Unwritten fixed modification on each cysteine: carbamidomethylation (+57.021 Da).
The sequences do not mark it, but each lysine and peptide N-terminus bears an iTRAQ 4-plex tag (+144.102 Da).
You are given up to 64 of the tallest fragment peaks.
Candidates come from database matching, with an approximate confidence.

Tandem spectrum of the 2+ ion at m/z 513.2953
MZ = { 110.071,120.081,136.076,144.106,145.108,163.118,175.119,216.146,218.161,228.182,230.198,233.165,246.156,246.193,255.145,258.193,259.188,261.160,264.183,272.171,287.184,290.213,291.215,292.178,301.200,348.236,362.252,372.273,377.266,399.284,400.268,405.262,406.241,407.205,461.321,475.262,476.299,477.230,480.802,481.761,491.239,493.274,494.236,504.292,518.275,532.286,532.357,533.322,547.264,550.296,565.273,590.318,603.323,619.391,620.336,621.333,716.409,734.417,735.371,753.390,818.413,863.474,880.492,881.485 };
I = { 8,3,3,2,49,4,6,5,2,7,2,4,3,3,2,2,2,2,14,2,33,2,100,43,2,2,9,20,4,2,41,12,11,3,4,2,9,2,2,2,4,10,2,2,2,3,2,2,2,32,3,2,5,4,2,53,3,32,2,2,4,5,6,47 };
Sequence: FIAGSDK 99%
Mods: only the fixed ones
Formula: C41[13C]6H76N10[15N]2O13
Monoisotopic mass: 1024.5797 Da
Error: -3.5 ppm
Intensity explained: 58%
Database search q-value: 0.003
Source protein: Cilia- and flagella-associated protein 57 (Cfap57, Q9D180)
Neutral mass: 1024.576 Da
Order not fixed by the main ion series: none
Annotated peaks:
m/z 120.081: immonium F
m/z 145.108: cleaved tag
m/z 264.183: a1
m/z 291.215: y1
m/z 292.178: b1
m/z 377.266: a2
m/z 405.262: b2
m/z 406.241: y2
m/z 475.262: y3-H2O
m/z 476.299: b3
m/z 493.274: y3
m/z 504.292: prec-H2O++
m/z 532.286: y4-H2O
m/z 533.322: b4
m/z 550.296: y4
m/z 603.323: y5-H2O
m/z 621.333: y5
m/z 716.409: y6-H2O
m/z 734.417: y6

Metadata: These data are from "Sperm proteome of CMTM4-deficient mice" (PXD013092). Sample origin: Mus musculus. Experimental condition: material: sperm; itraq mix: Cmtm4 knockout and wild type. Digestion of the proteins employed trypsin. The measurements were made on Q Exactive.